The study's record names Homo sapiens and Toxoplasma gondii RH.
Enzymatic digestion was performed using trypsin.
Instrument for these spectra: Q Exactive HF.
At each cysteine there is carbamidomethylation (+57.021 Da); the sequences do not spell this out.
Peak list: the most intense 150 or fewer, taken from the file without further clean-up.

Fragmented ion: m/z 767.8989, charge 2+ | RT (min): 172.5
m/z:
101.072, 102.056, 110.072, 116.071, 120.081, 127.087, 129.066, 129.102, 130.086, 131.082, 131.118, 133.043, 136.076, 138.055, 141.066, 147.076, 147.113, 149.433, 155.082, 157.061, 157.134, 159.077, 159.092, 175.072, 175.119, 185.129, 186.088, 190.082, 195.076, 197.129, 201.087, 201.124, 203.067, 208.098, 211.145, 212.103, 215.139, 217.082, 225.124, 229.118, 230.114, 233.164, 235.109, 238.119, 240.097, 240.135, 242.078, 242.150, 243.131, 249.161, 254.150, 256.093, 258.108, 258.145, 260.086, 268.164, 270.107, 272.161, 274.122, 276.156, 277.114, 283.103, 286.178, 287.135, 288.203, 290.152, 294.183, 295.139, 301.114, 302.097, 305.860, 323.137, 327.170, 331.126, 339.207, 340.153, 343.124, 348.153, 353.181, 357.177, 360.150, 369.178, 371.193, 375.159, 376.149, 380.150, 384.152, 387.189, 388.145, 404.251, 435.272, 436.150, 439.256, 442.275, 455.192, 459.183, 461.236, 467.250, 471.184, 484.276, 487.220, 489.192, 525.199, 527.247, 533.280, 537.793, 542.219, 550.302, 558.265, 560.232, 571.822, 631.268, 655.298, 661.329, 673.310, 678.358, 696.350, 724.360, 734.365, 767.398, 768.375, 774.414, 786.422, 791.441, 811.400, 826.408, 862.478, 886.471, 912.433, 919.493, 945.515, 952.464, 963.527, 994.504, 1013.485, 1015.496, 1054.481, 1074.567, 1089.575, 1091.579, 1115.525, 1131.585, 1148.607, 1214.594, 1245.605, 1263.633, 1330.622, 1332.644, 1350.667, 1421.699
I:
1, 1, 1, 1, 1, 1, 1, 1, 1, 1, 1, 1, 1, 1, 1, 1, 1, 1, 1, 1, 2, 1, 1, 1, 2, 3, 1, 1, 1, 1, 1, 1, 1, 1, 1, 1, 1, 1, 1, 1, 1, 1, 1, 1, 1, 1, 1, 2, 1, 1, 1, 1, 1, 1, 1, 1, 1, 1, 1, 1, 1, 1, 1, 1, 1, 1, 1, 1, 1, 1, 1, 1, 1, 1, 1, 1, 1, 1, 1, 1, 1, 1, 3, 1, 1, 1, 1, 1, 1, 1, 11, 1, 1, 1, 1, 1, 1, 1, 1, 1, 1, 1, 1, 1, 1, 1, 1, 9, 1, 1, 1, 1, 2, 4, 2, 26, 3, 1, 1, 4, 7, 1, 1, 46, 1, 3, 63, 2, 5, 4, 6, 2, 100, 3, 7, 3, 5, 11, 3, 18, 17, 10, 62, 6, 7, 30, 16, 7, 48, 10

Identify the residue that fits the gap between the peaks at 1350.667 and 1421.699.
Subtraction gives 71.032, which matches the residue mass of alanine (A) (71.037).

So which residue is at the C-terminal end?
Arginine, R.

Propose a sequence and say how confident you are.
  LASDGQTALQDFLR | firm

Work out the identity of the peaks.
101.07 imm. Q, 120.08 imm. F, 131.08 int(AS-CO), 141.07 int(AS-H2O), 157.13 a2+, 159.08 int(AS), 175.07 int(SD-CO), 175.12 y1+, 185.13 b2+, 186.09 int(GQ), 203.07 int(SD), 212.10 int(QT-H2O), 230.11 int(QT), 242.08 int(SDG-H2O), 242.15 int(LQ), 254.15 b3-H2O+, 260.09 int(SDG), 268.16 int(TAL-H2O), 272.16 b3+, 286.18 int(TAL), 287.14 int(GQT), 288.20 y2+, 301.11 int(DGQ), 331.13 int(ASDG), 357.18 int(LQD), 369.18 b4-H2O+, 387.19 b4+, 388.15 int(SDGQ), 435.27 y3+, 550.30 y4+, 661.33 y5-NH3+, 673.31 b7+, 678.36 y5+, 774.41 y6-NH3+, 791.44 y6+, 862.48 y7+, 945.52 y8-H2O+, 963.53 y8+, 1074.57 y9-NH3+, 1091.58 y9+, 1131.59 y10-NH3+, 1148.61 y10+, 1263.63 y11+, 1350.67 y12+, 1421.70 y13+